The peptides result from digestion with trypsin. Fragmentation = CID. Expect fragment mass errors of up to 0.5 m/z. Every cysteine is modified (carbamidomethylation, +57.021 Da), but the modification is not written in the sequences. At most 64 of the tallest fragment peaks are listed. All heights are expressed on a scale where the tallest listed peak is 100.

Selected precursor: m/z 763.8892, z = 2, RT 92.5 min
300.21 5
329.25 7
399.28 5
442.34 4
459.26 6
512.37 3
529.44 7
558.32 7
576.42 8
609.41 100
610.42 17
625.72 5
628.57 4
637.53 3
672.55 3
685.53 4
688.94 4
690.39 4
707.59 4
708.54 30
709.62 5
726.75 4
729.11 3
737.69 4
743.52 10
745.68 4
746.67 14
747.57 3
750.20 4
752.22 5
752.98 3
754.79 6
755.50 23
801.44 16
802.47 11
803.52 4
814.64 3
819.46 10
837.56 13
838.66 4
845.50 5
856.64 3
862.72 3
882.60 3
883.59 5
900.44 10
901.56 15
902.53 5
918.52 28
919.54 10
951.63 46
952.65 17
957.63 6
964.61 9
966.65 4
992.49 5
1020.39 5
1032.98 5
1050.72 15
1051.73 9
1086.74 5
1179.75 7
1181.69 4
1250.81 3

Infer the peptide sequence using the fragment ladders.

Precursor record: m/z 763.8892 | charge 2+ | neutral mass 1525.764 Da.

Here is the y series, read from the C-terminus and starting from water plus a proton (19.018):
y ion 300.21: +281.19 = a gap, not read here
y ion 399.28: +99.07 = V
y ion 512.37: +113.09 = L/I
y ion 609.41: +97.04 = P
y ion 708.54: +99.13 = V
y ion 837.56: +129.02 = E
y ion 951.63: +114.07 = N
y ion 1050.72: +99.09 = V
y ion 1179.75: +129.03 = E
y ion 1250.81: +71.06 = A
Subtracting the last y ion from MH+: 275.96 = a gap (could be E + F, or E + M(+15.99), or L/I + Y, in either order)

In the b series, reading runs from the N-terminus and begins at a proton (1.007):
b ion 576.42: +575.41 = a gap, not read here
b ion 690.39: +113.97 = N
b ion 819.46: +129.07 = E
b ion 918.52: +99.06 = V

Sequence with mass gaps: (275.96 Da)AEVNEVPLV(281.19 Da). L = Leu or Ile.

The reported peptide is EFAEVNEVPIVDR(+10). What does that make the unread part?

EF weighs 276.111, for the gap of 275.96.
DR(+10) weighs 281.136, for the gap of 281.19.
Total: 1525.765 Da calculated, 1525.764 Da from the precursor.

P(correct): 99%
Peak labels: 300.21 is y2, 399.28 is y3, 512.37 is y4, 609.41 is y5, 708.54 is y6, 837.56 is y7, 951.63 is y8, 1050.72 is y9, 1179.75 is y10, 1250.81 is y11, 576.42 is b5, 690.39 is b6, 819.46 is b7, 918.52 is b8, 459.26 is b4-18, 558.32 is b5-18, 801.44 is b7-18, 900.44 is b8-18, 901.56 is b8-17, 610.42 is y5 M+1, 709.62 is y6 M+1, 838.66 is y7 M+1, 902.53 is b8-17 M+1, 919.54 is b8 M+1, 952.65 is y8 M+1, 1051.73 is y9 M+1